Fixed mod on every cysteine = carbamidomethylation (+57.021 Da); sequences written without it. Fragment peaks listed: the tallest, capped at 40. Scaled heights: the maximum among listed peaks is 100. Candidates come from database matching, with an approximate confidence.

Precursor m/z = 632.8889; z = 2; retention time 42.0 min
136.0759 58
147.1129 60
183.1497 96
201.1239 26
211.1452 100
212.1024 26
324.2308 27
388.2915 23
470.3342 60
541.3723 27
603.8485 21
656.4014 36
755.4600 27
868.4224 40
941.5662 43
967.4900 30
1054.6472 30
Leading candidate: PLLWVDAPLIK 0.99
Precursor error: +3.3 ppm
Bond coverage: 7 of 10
Specificity: one end was not made by the enzyme
Order not shown by the fragments: P1-L2, P8-I10
Annotation:
136.0759 58 unknown
147.1129 60 y1
183.1497 96 a2
201.1239 26 unknown
211.1452 100 b2
212.1024 26 unknown
324.2308 27 b3
388.2915 23 unknown
470.3342 60 y4
541.3723 27 y5
603.8485 21 unknown
656.4014 36 y6
755.4600 27 y7
868.4224 40 unknown
941.5662 43 unknown
967.4900 30 unknown
1054.6472 30 y9

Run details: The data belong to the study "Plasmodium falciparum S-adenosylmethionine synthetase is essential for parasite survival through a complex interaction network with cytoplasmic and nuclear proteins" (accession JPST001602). The digesting enzyme was trypsin. Dissociation method: HCD.